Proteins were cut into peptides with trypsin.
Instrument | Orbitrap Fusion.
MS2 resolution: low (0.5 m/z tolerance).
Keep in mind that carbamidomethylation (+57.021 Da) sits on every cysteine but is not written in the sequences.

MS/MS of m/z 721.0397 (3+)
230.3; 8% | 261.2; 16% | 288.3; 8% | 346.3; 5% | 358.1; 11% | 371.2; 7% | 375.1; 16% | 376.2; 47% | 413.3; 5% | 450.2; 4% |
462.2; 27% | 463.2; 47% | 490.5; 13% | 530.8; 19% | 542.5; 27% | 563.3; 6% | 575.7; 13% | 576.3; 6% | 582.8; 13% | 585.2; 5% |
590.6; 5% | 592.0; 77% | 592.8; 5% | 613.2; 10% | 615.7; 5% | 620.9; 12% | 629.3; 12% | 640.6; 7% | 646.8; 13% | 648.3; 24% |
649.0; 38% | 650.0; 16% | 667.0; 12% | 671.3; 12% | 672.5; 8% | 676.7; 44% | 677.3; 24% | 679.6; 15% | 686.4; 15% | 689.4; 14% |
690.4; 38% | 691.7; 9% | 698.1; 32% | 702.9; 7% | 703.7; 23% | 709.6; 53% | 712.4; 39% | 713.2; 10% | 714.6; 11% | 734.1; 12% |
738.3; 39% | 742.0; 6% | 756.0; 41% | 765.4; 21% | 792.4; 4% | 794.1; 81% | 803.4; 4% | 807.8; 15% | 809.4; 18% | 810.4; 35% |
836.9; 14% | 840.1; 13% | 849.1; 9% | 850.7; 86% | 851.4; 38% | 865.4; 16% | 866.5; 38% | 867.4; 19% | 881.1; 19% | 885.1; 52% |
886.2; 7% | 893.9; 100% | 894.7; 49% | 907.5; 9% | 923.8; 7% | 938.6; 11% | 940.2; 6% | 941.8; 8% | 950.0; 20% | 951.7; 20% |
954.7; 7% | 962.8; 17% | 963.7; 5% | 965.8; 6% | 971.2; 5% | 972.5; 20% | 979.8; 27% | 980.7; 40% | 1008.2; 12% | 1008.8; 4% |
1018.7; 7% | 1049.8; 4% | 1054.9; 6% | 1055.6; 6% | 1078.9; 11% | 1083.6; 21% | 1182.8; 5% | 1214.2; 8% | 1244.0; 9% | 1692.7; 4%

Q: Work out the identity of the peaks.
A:
261.2: y3
288.3: y6²⁺
375.1: y4
462.2: y5
490.5: y10²⁺
530.8: y11-H2O²⁺
542.5: b11²⁺
582.8: b12-H2O²⁺
592.0: b12²⁺
613.2: y12²⁺
648.3: b13²⁺
671.3: y13²⁺
676.7: b14²⁺
690.4: b8-H2O
712.4: b15²⁺
738.3: y7
792.4: y8-NH3
794.1: b16²⁺
803.4: b9-H2O
809.4: y8
850.7: b17²⁺
866.5: y9
867.4: y9 M+1
885.1: b18-H2O²⁺
893.9: b18²⁺
979.8: b20²⁺ or y10
1008.2: b21²⁺
1083.6: b11
1182.8: b12

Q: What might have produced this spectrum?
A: HISGAGGQLDFVLGAYLSNGGK
Confidence: 99%
Lower-ranked matches: nothing close

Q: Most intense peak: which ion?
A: m/z 893.9 is b18²⁺: the first 18 residues (HISGAGGQLDFVLGAYLS), charge 2+.

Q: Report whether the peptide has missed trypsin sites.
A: No missed sites.